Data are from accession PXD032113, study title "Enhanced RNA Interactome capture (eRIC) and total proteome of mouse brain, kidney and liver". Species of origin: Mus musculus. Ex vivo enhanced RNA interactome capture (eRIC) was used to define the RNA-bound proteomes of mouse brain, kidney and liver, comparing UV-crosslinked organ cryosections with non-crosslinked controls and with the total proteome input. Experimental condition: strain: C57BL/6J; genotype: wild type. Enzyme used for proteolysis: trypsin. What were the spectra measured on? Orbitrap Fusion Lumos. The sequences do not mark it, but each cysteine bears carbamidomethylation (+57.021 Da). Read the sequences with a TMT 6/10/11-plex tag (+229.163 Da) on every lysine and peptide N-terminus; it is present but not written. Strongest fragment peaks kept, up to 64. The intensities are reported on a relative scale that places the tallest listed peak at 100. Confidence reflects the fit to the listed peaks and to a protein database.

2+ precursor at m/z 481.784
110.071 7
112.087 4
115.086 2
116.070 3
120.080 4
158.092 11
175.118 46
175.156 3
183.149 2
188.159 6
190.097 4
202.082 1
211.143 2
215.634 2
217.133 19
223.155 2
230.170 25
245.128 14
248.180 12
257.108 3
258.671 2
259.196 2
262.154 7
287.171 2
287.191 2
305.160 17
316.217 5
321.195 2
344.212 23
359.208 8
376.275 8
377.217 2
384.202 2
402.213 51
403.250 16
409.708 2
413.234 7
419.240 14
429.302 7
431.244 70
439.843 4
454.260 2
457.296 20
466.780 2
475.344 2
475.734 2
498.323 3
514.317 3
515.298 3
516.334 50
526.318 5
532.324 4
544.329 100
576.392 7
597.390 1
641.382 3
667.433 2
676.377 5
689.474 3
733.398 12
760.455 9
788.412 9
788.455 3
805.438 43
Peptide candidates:
1) GGSLPFR [very strong, 99%]
Chemical formula: C41[13C]4H72N11[15N]O11
Explained intensity: 72%
Protein match: Basement membrane-specific heparan sulfate proteoglycan core protein (Hspg2, Q05793)
Taxon: Mus musculus
Fragment assignments: 544.33 b4; 431.24 b3; 402.21 y3-NH3; 516.33 a4; 175.12 y1; 230.17 whole tag; 344.21 b2; 217.13 int PF-CO; 305.16 y2-NH3; 403.25 a3; 419.24 y3; 245.13 int PF; 158.09 y1-NH3; 760.46 a6; 413.23 b3-H2O; 526.32 b4-H2O; 316.22 a2; 676.38 y6; 120.08 F immonium; 532.32 y4; 112.09 R-NH3 immonium; 515.30 y4-NH3; 788.46 b6; 641.38 b5; 287.19 b1; 259.20 a1; 183.15 int LP-CO; 211.14 int LP